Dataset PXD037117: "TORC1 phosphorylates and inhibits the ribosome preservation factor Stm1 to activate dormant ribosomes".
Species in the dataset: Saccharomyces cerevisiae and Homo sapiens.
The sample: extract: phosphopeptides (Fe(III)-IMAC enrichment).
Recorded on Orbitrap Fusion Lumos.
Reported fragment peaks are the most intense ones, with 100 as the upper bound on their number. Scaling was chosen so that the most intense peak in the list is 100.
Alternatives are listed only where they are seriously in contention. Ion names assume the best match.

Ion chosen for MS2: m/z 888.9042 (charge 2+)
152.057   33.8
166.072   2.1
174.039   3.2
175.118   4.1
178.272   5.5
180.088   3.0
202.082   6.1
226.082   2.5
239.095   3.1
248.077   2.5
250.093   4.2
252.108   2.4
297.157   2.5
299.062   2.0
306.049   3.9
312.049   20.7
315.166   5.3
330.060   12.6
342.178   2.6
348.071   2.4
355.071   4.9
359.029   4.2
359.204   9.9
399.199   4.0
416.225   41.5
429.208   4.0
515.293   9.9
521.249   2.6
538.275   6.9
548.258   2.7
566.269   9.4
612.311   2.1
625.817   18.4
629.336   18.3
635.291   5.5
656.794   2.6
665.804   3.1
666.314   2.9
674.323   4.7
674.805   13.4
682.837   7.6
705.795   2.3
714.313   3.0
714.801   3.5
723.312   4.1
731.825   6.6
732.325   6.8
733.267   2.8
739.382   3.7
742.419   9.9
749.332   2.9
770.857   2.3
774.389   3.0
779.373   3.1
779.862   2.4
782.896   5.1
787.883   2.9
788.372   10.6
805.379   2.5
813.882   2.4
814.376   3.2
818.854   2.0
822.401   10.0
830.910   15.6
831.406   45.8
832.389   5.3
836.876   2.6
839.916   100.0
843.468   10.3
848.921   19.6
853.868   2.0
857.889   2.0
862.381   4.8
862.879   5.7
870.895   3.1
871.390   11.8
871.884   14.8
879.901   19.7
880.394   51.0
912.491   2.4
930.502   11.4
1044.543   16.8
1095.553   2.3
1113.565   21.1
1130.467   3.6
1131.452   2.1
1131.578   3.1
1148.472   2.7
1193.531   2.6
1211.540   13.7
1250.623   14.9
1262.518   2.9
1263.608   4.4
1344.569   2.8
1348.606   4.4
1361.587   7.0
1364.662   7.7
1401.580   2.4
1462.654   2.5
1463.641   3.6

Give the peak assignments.
175.118 y1 +R
359.204 y3 +PS
416.225 y4 +G
515.293 y5 +V
629.336 y6 +N
742.419 y7 +L
843.468 y8 +T
930.502 y9 +S
1044.543 y10 +N
1211.540 y11 +S(ph)
1348.606 y12 +H
674.805 y12^2
1462.654 y13 +N
731.825 y13^2
788.372 y14^2 +L
202.082 b2 +NS
315.166 b3 +L
429.208 b4 +N
566.269 b5 +H
733.267 b6 +S(ph)
1148.472 b10
1262.518 b11 +N
1361.587 b12 +V
342.178 y3-NH3
399.199 y4-NH3
612.311 y6-NH3
912.491 y9-H2O
1113.565 y11-H3PO4
1193.531 y11-H2O
1250.623 y12-H3PO4
625.817 y12-H3PO4^2
665.804 y12-H2O^2
1364.662 y13-H3PO4
682.837 y13-H3PO4^2
723.312 y13-NH3^2
739.382 y14-H3PO4^2
779.862 y14-NH3^2
782.896 y15-H3PO4^2
297.157 b3-H2O
548.258 b5-H2O
635.291 b6-H3PO4
749.332 b7-H3PO4
1130.467 b10-H2O
1131.452 b10-NH3
1263.608 b12-H3PO4
1344.569 b12-NH3
1401.580 b13-NH3
538.275 a5
839.916 prec-H3PO4^2
879.901 prec-H2O^2
880.394 prec-NH3^2
252.108 internal NH
666.314 y12-H2O^2+i
732.325 y13^2+i
1463.641 y13+i

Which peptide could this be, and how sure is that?
* NSLNHS(ph)NSTLNVGPSR: very strong

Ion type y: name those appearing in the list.
y1, y3, y4, y5, y6, y7, y8, y9, y10, y11, y12, y13 and y14.

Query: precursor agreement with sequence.
theoretical_mz=888.9049; error=-0.8 ppm.

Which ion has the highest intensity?
m/z 839.916 is prec-H3PO4^2: the whole peptide after loss of phosphoric acid.